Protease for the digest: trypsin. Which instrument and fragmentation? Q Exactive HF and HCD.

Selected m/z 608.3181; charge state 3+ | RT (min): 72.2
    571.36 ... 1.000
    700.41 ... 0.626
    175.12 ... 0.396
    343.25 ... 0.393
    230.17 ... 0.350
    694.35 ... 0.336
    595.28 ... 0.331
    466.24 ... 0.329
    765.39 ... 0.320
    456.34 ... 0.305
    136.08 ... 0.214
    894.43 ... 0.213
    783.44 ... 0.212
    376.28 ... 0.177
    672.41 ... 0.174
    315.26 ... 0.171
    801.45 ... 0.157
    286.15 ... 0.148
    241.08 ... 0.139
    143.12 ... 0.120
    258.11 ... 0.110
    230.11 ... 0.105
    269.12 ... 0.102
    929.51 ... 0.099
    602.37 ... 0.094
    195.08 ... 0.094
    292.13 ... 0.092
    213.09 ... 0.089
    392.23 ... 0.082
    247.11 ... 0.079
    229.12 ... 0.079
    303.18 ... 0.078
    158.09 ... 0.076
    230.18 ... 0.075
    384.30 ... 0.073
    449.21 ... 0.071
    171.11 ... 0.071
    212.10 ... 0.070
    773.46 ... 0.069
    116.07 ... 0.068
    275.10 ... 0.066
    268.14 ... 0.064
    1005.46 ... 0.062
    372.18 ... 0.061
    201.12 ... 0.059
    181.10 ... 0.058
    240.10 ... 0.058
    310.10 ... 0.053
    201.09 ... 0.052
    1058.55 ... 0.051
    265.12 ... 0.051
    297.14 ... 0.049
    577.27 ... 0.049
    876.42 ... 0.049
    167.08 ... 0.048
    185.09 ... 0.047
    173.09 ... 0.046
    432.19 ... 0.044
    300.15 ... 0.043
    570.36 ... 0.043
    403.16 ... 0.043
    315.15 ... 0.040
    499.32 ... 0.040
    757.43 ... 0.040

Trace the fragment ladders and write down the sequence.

The neutral mass is 1821.932 Da for the 3+ precursor at m/z 608.3181.

In the y series, reading runs from the C-terminus and begins at water plus a proton (19.018):
y1 175.12: +156.10 = R
y2 303.18: +128.06 = Q
y3 466.24: +163.06 = Y
y4 595.28: +129.04 = E
y5 694.35: +99.07 = V
y6 765.39: +71.04 = A
y7 894.43: +129.04 = E
From the last y ion to the intact peptide (MH+): 928.51 = a stretch that the mass alone does not identify

The b-ion series, read from the N-terminus, with a start of 1.007 (one proton):
b1 343.25: +342.24 = L/I with the terminal +229.16
b2 456.34: +113.09 = L/I
b3 571.36: +115.02 = D
b4 700.41: +129.05 = E
b5 801.45: +101.04 = T
b6 929.51: +128.06 = Q
b7 1058.55: +129.04 = E

Match: [TMT6plex]-ILDETQEAVEYQR, calculated mass 1821.931 Da. The ladders do not distinguish L from I.

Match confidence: secure, 99%
Peaks accounted for: 175.12 -> y(1), 303.18 -> y(2), 466.24 -> y(3), 595.28 -> y(4), 694.35 -> y(5), 765.39 -> y(6), 894.43 -> y(7), 343.25 -> b(1), 456.34 -> b(2), 571.36 -> b(3), 700.41 -> b(4), 801.45 -> b(5), 929.51 -> b(6), 1058.55 -> b(7), 158.09 -> y(1)-17, 286.15 -> y(2)-17, 449.21 -> y(3)-17, 577.27 -> y(4)-18, 876.42 -> y(7)-18, 1005.46 -> y(8)-17, 783.44 -> b(5)-18, 315.26 -> a(1), 672.41 -> a(4), 773.46 -> a(5), 143.12 -> internal AV-28, 171.11 -> internal AV, 173.09 -> internal EA-28, 201.09 -> internal EA, 201.12 -> internal LD-28, 212.10 -> internal TQ-18, 229.12 -> internal LD, 230.11 -> internal TQ, 240.10 -> internal QE-18, 258.11 -> internal QE, 292.13 -> internal YQ, 300.15 -> internal EAV, 136.08 -> Imm-Y, 230.17 -> tag ion